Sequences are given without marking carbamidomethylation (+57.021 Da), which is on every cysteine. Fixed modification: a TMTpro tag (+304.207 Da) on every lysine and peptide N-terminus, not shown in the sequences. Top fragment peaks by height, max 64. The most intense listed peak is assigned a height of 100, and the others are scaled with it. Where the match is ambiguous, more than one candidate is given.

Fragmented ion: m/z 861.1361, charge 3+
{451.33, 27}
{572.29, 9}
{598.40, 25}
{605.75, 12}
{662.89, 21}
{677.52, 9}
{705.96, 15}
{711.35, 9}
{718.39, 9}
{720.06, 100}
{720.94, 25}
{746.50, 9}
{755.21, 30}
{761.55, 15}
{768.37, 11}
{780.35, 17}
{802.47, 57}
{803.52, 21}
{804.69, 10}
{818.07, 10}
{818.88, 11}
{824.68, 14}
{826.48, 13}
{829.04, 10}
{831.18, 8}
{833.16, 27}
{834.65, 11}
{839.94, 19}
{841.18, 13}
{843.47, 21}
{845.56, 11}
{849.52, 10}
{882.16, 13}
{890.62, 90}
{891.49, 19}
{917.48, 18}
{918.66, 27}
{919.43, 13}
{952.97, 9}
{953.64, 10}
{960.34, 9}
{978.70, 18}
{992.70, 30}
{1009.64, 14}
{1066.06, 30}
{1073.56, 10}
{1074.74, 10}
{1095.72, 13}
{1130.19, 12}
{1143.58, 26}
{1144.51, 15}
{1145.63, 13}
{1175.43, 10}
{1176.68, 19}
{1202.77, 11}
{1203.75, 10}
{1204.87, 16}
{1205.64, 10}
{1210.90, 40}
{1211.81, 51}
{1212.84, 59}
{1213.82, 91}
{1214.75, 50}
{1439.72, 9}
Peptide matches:
#1 KYYFNNPEDGFFK	99%
Mods: only the fixed ones | Theoretical neutral mass: 2580.3834 Da | Matched intensity: 39% | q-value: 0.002 | Measured neutral mass: 2580.386 Da | Order not shown by the fragments: K1-F4, G10-F11
Peak annotations:
{451.33, 27} <y1>
{572.29, 9} <y7^2+>
{598.40, 25} <y2>
{605.75, 12} <n/a>
{662.89, 21} <b5^2+>
{677.52, 9} <n/a>
{705.96, 15} <n/a>
{711.35, 9} <n/a>
{718.39, 9} <n/a>
{720.06, 100} <b6^2+>
{720.94, 25} <n/a>
{746.50, 9} <n/a>
{755.21, 30} <n/a>
{761.55, 15} <n/a>
{768.37, 11} <b7^2+>
{780.35, 17} <n/a>
{802.47, 57} <y4>
{803.52, 21} <y4 iso1>
{804.69, 10} <n/a>
{818.07, 10} <n/a>
{818.88, 11} <n/a>
{824.68, 14} <n/a>
{826.48, 13} <n/a>
{829.04, 10} <n/a>
{831.18, 8} <n/a>
{833.16, 27} <b8^2+>
{834.65, 11} <n/a>
{839.94, 19} <n/a>
{841.18, 13} <n/a>
{843.47, 21} <n/a>
{845.56, 11} <n/a>
{849.52, 10} <n/a>
{882.16, 13} <n/a>
{890.62, 90} <b9^2+>
{891.49, 19} <n/a>
{917.48, 18} <y5>
{918.66, 27} <n/a>
{919.43, 13} <n/a>
{952.97, 9} <n/a>
{953.64, 10} <n/a>
{960.34, 9} <n/a>
{978.70, 18} <n/a>
{992.70, 30} <b11^2+>
{1009.64, 14} <n/a>
{1066.06, 30} <b12^2+>
{1073.56, 10} <n/a>
{1074.74, 10} <n/a>
{1095.72, 13} <n/a>
{1130.19, 12} <n/a>
{1143.58, 26} <y7>
{1144.51, 15} <y7 iso1>
{1145.63, 13} <n/a>
{1175.43, 10} <n/a>
{1176.68, 19} <n/a>
{1202.77, 11} <n/a>
{1203.75, 10} <n/a>
{1204.87, 16} <n/a>
{1205.64, 10} <n/a>
{1210.90, 40} <b4>
{1211.81, 51} <n/a>
{1212.84, 59} <n/a>
{1213.82, 91} <n/a>
{1214.75, 50} <n/a>
{1439.72, 9} <n/a>

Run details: Taxon: Homo sapiens. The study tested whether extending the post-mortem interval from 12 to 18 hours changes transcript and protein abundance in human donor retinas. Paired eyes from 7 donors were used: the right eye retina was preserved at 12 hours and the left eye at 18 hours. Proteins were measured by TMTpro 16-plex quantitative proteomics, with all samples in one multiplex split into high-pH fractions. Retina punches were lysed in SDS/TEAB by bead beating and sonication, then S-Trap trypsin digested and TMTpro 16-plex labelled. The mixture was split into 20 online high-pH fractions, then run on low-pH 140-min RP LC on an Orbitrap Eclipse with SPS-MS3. Conditions of this sample: material: retina (macular punch inferior to fovea); mixed in multiplex: post-mortem interval 12 h and 18 h, 7 donors; fraction: high pH fraction 35% acetonitrile. Proteolytic enzyme: trypsin. Instrument: Orbitrap Eclipse; fragmentation: CID. MS2 resolution: low (0.5 m/z tolerance).